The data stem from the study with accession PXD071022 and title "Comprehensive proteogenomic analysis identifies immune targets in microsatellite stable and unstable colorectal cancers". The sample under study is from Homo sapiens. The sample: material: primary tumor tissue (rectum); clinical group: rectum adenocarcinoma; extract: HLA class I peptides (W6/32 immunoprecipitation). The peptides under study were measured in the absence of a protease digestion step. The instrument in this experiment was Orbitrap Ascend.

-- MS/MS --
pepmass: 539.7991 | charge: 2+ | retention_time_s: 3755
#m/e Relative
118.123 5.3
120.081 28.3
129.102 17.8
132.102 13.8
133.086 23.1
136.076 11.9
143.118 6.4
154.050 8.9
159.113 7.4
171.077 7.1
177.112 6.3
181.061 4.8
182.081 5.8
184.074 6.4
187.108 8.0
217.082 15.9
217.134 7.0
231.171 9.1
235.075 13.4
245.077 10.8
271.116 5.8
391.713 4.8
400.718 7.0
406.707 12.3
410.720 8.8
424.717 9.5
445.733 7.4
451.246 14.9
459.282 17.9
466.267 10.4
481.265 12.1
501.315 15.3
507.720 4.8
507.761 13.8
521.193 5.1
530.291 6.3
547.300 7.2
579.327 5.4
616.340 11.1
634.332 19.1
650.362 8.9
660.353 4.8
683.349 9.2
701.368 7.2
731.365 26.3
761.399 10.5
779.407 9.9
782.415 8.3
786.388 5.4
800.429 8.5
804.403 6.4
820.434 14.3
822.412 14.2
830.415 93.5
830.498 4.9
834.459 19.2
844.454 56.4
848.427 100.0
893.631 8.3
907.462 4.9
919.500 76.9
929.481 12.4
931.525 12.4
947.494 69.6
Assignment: FPTRSATSVL [secure, 99%]
Modified residues: none
Calculated mass: 1077.5819 Da
Precursor error: +1.7 ppm
Share of listed intensity explained: 49%
Observed mass: 1077.584 Da
Residues whose order the peaks leave open: T3-A6
Fragment ions: 848.427 -> b8, 830.415 -> b8-H2O, 919.500 -> a9, 947.494 -> b9, 120.081 -> immonium F, 834.459 -> y8, 820.434 -> a8, 132.102 -> y1, 929.481 -> b9-H2O, 931.525 -> y9, 761.399 -> b7, 466.267 -> y9(2+), 424.717 -> b8(2+), 231.171 -> y2, 217.134 -> a2, 660.353 -> b6